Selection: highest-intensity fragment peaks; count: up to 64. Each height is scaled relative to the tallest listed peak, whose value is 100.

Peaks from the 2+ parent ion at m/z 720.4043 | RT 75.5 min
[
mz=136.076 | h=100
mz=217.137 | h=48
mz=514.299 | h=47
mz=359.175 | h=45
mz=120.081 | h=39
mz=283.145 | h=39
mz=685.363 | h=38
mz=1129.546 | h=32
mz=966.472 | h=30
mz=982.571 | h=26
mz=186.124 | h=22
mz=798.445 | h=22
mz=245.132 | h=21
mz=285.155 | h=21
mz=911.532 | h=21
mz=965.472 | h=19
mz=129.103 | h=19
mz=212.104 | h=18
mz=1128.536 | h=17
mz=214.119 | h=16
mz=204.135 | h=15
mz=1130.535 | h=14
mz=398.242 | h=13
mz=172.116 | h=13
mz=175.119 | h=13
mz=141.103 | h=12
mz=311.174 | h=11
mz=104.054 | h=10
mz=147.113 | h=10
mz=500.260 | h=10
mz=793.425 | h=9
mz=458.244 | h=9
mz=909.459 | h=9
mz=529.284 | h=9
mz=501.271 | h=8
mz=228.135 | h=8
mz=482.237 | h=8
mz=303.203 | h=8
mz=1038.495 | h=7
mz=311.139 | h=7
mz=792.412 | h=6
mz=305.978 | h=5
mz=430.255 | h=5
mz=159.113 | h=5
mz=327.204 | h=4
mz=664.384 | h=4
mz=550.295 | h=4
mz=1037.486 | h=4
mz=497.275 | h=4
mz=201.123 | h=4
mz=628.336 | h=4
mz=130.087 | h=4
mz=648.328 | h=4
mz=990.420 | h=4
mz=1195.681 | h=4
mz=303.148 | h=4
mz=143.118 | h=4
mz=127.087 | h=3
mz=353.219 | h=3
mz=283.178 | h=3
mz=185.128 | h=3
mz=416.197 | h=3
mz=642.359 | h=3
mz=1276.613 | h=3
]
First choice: MINVALLGNPNVGK (confident)
Calculated mass: 1438.7966 Da
Mass error: -1.8 ppm
Matched intensity: 47%
Backbone bonds with an ion: 11 of 13
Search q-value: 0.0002
Species: Clostridioides difficile
Observed mass: 1438.794 Da
Order not fixed by the main ion series: M1-I2, P10-N11
Identified fragments: 147.113 [y1], 204.135 [y2], 303.203 [y3], 514.299 [y5], 628.336 [y6], 685.363 [y7], 798.445 [y8], 911.532 [y9], 982.571 [y10], 1195.681 [y12], 245.132 [b2], 359.175 [b3], 458.244 [b4], 529.284 [b5], 642.359 [b6], 129.103 [y1-H2O], 130.087 [y1-NH3], 186.124 [y2-H2O], 497.275 [y5-NH3], 217.137 [a2], 285.155 [int(NVA)], 311.174 [int(PNV)], 327.204 [int(INV)], 398.242 [int(INVA)], 104.054 [imm M]

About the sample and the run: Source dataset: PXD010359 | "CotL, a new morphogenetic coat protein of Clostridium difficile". Origin (species): Clostridioides difficile 630. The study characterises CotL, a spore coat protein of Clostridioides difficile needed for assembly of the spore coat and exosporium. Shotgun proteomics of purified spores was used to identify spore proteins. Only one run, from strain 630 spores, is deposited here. Experimental condition: strain: 630; material: spores; extract: total spore proteins, urea 8 M. Proteins were digested with trypsin. The fragmentation method was HCD, and the measurements were made on Q Exactive HF.